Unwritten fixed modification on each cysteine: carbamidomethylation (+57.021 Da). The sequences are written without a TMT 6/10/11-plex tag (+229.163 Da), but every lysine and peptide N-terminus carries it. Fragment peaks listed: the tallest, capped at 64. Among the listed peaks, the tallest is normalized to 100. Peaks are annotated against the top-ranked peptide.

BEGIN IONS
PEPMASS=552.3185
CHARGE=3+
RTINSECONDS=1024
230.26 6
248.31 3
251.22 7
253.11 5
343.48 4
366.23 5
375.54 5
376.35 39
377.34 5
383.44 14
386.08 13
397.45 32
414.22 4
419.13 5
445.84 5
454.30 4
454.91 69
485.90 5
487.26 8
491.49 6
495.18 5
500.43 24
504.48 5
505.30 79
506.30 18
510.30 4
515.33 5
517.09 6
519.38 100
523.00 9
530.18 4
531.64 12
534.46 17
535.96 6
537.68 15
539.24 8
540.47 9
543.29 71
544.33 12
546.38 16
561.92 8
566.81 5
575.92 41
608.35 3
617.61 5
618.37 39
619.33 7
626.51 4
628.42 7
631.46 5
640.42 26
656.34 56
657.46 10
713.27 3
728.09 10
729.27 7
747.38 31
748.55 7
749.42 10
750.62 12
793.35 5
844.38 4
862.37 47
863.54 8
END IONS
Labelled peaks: 376.35 -> y1; 505.30 -> y2; 618.37 -> y3; 747.38 -> y4; 862.37 -> y5; 500.43 -> y6^2; 414.22 -> b2; 543.29 -> b3; 656.34 -> b4; 793.35 -> b5; 397.45 -> b5^2; 454.91 -> b6^2; 519.38 -> b7^2; 575.92 -> b8^2; 640.42 -> b9^2; 487.26 -> y2-H2O; 844.38 -> y5-H2O; 515.33 -> a3; 546.38 -> precursor-H2O^3; 377.34 -> y1 13C; 506.30 -> y2 13C; 544.33 -> b3 13C; 619.33 -> y3 13C; 657.46 -> b4 13C; 748.55 -> y4 13C; 863.54 -> y5 13C
Putative IDs:
#1 LAELHDELEK [almost certain, 99%]
Modifications: only the fixed ones
Molecular formula: C68[13C]8H125N15[15N]2O23
Calculated mass: 1653.9343 Da
Precursor error: -0.4 ppm
Intensity explained: 74%
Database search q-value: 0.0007
Source protein: Solute carrier family 12 member 2 (SLC12A2, P55011)
Protein's organism: Homo sapiens
Peptide ends: one end was not made by the enzyme

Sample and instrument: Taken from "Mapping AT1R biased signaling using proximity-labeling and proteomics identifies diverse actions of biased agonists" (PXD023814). Derived from Homo sapiens. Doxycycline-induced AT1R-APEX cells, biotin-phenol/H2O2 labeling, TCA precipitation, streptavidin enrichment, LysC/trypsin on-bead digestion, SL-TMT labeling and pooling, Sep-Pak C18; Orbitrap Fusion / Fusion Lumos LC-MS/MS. Enzymatic digestion was performed using trypsin. Fragmentation used: CID. The fragment scans are low resolution (about ±0.5 m/z).